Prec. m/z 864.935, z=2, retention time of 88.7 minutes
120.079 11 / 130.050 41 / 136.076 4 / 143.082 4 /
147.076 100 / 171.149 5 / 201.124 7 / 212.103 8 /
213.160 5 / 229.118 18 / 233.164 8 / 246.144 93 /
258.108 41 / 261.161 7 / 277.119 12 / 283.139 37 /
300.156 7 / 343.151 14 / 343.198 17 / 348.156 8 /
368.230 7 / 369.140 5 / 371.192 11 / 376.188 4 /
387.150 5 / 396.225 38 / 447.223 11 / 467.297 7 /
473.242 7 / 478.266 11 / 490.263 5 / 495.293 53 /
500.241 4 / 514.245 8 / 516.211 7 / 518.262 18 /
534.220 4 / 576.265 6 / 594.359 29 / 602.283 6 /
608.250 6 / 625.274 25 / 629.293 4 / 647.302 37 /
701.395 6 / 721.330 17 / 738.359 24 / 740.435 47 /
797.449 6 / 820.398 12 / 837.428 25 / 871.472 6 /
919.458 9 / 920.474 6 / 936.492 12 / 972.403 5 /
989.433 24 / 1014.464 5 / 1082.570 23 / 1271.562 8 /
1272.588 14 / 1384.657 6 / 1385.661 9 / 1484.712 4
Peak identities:
m/z 147.076: y1+ +Q
m/z 246.144: y2+ +V
m/z 740.435: y7+
m/z 871.472: y8+ +M
m/z 1082.570: y10+ +PN
m/z 143.082: b2+ +AA
m/z 258.108: b3+ +D
m/z 371.192: b4+ +L
m/z 518.262: b5+ +F
m/z 647.302: b6+ +E
m/z 989.433: b9+ +PNM
m/z 1271.562: b12+ +PGQ
m/z 1384.657: b13+ +L
m/z 130.050: y1-NH3+
m/z 229.118: y2-NH3+
m/z 629.293: b6-H2O+
m/z 972.403: b9-NH3+
m/z 343.198: a4+
m/z 490.263: a5+
m/z 212.103: int. PN
m/z 213.160: int. LV
m/z 233.164: int. LF-CO
m/z 261.161: int. LF
m/z 277.119: int. FE
m/z 283.139: int. PGQ
m/z 300.156: int. ADL
m/z 376.188: int. DLF
m/z 396.225: int. PGQL
m/z 447.223: int. ADLF
m/z 495.293: int. PGQLV
m/z 594.359: int. PGQLVV
m/z 625.274: int. PNMPGQ
m/z 120.079: imm F
m/z 1385.661: b13+ isotope
First choice: AADLFEPNMPGQLVVQ, 99%
Modified residues: none; Share of listed intensity explained: 75%; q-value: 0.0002; From protein: Phytanoyl-CoA dioxygenase family protein (SMACR_03481, A0A8S8ZXQ5); Residues: 180-195; Taxon: Sordaria macrospora; Precursor neutral mass: 1727.855 Da; Residues whose order the peaks leave open: P7-N8, P10-Q12

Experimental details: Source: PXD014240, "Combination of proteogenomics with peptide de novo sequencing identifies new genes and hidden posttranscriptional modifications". Species: Sordaria macrospora. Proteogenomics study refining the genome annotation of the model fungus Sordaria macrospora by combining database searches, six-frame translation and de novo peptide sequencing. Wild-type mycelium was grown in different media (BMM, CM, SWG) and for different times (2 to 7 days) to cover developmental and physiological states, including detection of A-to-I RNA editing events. The proteins had been digested by trypsin.